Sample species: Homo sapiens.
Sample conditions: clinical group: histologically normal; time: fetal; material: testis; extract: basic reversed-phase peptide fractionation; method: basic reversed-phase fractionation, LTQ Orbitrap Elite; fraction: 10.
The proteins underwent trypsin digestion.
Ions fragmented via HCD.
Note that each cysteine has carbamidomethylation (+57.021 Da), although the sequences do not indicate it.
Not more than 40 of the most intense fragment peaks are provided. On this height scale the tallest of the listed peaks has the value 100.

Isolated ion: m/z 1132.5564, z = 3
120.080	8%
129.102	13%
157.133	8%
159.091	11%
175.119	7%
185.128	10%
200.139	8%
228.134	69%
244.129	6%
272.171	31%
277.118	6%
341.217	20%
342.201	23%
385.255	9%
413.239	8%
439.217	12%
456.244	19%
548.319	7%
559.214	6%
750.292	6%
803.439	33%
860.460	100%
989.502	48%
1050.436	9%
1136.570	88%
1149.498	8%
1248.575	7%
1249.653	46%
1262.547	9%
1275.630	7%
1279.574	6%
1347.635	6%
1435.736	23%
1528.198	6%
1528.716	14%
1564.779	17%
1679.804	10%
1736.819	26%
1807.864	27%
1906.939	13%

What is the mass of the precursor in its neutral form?
First m/z − 1.00728, then × 3: 3394.647 Da.

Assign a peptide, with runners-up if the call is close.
{"(+43.01)-ALLDFEDKDGDKVVAGDEWLFEGPGTYIPR": "very strong, 99%"}

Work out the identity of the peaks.
860.460 is y8; 1136.570 is y10; 228.134 is b2; 989.502 is y9; 1249.653 is y11; 803.439 is y7; 272.171 is y2; 1807.864 is y16; 1736.819 is y15; 1435.736 is y12; 342.201 is LLD internal; 341.217 is b3; 456.244 is b4; 1564.779 is y13; 1906.939 is y17; 159.091 is Imm-W; 1679.804 is y14; 1262.547 is b11; 385.255 is y3; 200.139 is a2; 120.080 is Imm-F; 175.119 is y1; 548.319 is y4; 244.129 is DK internal; 277.118 is FE internal

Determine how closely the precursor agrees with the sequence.
From the calculated m/z, 1132.5525, an error of +3.4 ppm follows.

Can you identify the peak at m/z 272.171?
The peak at m/z 272.171 is y2: the last 2 residues (PR), charge 1+.

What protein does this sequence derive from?
Major vault protein (MVP, Q14764), residues 125 to 154.

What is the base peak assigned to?
m/z 860.460 represents y8, namely the last 8 residues (GPGTYIPR), charge 1+.